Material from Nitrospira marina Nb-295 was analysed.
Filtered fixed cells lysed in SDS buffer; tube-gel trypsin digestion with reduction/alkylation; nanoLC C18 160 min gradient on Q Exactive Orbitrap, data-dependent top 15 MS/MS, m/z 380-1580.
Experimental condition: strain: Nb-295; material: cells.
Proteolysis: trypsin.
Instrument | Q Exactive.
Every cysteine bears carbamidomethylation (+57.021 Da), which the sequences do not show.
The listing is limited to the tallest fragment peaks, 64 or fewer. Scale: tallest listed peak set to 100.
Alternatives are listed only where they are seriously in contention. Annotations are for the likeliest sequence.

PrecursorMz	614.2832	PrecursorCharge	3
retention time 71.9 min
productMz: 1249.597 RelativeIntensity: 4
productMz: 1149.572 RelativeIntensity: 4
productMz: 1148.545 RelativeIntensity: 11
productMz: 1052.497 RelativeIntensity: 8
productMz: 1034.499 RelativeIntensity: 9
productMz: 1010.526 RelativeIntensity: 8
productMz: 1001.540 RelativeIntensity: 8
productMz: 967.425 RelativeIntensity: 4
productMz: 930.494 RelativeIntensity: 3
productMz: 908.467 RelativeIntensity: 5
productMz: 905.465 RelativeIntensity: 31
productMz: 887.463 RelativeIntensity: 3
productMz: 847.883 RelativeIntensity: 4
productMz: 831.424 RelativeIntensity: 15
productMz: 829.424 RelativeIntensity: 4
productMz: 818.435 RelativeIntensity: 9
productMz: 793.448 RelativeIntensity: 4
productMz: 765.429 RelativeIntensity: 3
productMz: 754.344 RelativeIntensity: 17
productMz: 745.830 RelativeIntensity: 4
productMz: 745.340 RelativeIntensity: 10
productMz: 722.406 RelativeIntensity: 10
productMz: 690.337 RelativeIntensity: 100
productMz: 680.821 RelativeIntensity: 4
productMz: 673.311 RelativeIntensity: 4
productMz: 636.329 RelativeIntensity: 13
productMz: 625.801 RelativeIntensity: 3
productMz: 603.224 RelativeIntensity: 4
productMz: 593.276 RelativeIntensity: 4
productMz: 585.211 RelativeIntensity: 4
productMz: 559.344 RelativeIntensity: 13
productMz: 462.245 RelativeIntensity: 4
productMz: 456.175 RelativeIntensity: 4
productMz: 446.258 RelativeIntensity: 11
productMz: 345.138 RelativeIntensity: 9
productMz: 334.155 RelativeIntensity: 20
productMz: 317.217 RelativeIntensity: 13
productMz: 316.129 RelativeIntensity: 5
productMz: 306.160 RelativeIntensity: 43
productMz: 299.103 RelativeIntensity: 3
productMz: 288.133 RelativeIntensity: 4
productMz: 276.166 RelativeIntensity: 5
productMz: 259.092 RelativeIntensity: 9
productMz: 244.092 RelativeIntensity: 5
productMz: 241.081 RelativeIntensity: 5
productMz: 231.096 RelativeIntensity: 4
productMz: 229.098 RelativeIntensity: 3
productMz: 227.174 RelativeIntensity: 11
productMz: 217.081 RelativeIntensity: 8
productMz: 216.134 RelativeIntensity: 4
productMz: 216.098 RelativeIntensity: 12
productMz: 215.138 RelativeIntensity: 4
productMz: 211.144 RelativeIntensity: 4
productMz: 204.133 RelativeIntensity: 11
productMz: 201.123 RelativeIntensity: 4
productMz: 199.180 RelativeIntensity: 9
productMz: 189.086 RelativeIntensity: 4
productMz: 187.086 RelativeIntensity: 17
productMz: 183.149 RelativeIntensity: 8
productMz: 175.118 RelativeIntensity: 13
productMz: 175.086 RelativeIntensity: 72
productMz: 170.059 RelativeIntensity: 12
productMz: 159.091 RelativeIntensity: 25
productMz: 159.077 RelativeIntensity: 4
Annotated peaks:
imm(W) 159.091
y1 175.118
int. ES-28 189.086
int. TN 216.098
int. SK 216.134
int. ES 217.081
int. PM 229.098
int. ET 231.096
int. EE-18 241.081
int. NE 244.092
int. EE 259.092
y2 276.166
int. WT 288.133
a2 306.160
int. WE 316.129
b2 334.155
int. ETN 345.138
y3 462.245
y5-17 673.311
y11-18(2+) 680.821
y5 690.337
y12-18(2+) 745.340
y12-17(2+) 745.830
y12(2+) 754.344
y6 818.435
y7 905.465
y8 1034.499
y9 1148.545
y10 1249.597
Top hit: FWEETNESKPMWTR
Assignment confidence: 0.99
Close rivals: nothing close
PTMs: none | Elemental formula: C83H117N21O25S | Share of listed intensity explained: 55% | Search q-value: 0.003 | Stretches of unproven order: F1-W2, P10-M11